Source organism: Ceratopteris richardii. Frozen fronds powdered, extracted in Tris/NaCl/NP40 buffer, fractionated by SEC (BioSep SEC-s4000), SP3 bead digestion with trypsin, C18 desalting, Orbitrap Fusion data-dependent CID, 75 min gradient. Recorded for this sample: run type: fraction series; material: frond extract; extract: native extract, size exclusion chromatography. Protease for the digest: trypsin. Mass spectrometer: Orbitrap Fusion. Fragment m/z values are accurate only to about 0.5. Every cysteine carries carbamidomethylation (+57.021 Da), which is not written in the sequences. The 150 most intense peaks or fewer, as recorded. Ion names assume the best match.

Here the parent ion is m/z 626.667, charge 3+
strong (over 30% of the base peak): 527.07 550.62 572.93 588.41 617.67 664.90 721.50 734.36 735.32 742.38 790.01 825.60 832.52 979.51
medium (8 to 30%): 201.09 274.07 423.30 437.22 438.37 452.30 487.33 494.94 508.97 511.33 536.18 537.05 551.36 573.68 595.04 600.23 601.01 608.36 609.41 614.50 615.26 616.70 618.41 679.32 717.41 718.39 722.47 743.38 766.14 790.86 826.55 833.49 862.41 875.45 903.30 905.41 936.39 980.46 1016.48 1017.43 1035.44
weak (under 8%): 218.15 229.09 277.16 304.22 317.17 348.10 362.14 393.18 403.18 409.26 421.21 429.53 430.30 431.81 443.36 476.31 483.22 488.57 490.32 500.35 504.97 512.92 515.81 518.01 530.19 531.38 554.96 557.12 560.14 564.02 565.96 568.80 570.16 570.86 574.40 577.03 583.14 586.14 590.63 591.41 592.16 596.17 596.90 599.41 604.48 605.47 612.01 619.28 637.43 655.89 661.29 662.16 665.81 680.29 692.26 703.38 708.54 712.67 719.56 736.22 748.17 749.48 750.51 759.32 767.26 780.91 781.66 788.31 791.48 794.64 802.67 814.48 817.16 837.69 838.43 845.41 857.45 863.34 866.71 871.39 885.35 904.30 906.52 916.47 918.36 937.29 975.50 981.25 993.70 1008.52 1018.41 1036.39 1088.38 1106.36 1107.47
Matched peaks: y4 at 362.14; y5 at 490.32; y7 at 734.36; y8 at 862.41; y9 at 975.50; y11(2+) at 600.23; y12(2+) at 664.90; y13(2+) at 721.50; y14(2+) at 790.01; y14(3+) at 527.07; y15(2+) at 825.60; y15(3+) at 550.62; y16(3+) at 588.41; b2 at 229.09; b4 at 437.22; b6 at 679.32; b8 at 903.30; b8(2+) at 452.30; b9 at 1016.48; b9(2+) at 508.97; b10(2+) at 572.93; y3-NH3 at 274.07; y7-NH3 at 717.41; a2 at 201.09; b6 13C at 680.29; y7-NH3 13C at 718.39; y7 13C at 735.32; y8 13C at 863.34; b8 13C at 904.30; b9 13C at 1017.43
Top hit: DLAHIESHLKPFQASGK
Match probability: 99%
Runners-up: n/a
Modified residues: none | Intensity explained: 46% | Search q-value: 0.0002 | From protein: Aminomethyltransferase (KP509_22G062500, A0A8T2S6V1) | Precursor neutral mass: 1876.979 Da